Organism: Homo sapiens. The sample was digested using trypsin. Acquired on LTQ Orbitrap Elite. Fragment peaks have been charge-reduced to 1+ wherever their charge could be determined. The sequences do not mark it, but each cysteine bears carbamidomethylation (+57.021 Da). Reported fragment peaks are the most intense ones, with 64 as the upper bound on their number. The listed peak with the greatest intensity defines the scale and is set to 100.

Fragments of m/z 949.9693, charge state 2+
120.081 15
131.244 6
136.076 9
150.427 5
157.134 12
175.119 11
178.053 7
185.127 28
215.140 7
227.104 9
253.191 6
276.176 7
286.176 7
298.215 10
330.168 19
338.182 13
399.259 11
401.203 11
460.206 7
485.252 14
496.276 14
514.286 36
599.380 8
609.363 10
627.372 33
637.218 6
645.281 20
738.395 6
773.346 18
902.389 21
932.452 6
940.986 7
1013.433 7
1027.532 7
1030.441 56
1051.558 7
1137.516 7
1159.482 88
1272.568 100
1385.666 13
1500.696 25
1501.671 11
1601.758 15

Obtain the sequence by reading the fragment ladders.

The neutral mass is 1897.924 Da for the 2+ precursor at m/z 949.9693.

y fragments, read from the C-terminus, starting with one water and one proton (19.018):
y1 175.119: +156.101 = R
y2 338.182: +163.063 = Y
y3 485.252: +147.070 = F
y4 645.281: +160.029 = C(+57.02)
y5 773.346: +128.065 = Q
y6 902.389: +129.043 = E
y7 1030.441: +128.052 = Q
y8 1159.482: +129.041 = E
y9 1272.568: +113.086 = L/I
y10 1385.666: +113.098 = L/I
y11 1500.696: +115.030 = D
y12 1601.758: +101.062 = T
Taking the last y ion from MH+ leaves 297.17 = an open gap

From the N-terminus, the b series, with one proton (1.007) as its origin:
b2 185.127: +184.120 = a gap, perhaps A + L/I
b3 298.215: +113.088 = L/I
b4 399.259: +101.044 = T
b5 514.286: +115.027 = D
b6 627.372: +113.086 = L/I

So far the sequence reads <184.120>LTDLLEQEQCFYR, with masses in place of the unread parts. Each L may be isoleucine.

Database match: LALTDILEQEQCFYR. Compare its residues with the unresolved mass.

184.120: LA, 184.121 by calculation
Total: 1897.924 Da calculated, 1897.924 Da from the precursor.

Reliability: 0.99
Assigned peaks:
m/z 1272.568: y_9
m/z 1159.482: y_8
m/z 1030.441: y_7
m/z 514.286: b_5
m/z 627.372: b_6
m/z 185.127: b_2
m/z 1500.696: y_11
m/z 902.389: y_6
m/z 645.281: y_4
m/z 330.168: LTD internal
m/z 773.346: y_5
m/z 1601.758: y_12
m/z 120.081: F immonium
m/z 485.252: y_3
m/z 496.276: b_5-H2O
m/z 1385.666: y_10
m/z 338.182: y_2
m/z 157.134: a_2
m/z 401.203: ALTD internal
m/z 399.259: b_4
m/z 175.119: y_1
m/z 298.215: b_3
m/z 609.363: b_6-H2O
m/z 136.076: Y immonium
m/z 599.380: a_6
m/z 215.140: LT internal
m/z 1013.433: y_7-NH3
m/z 286.176: ALT internal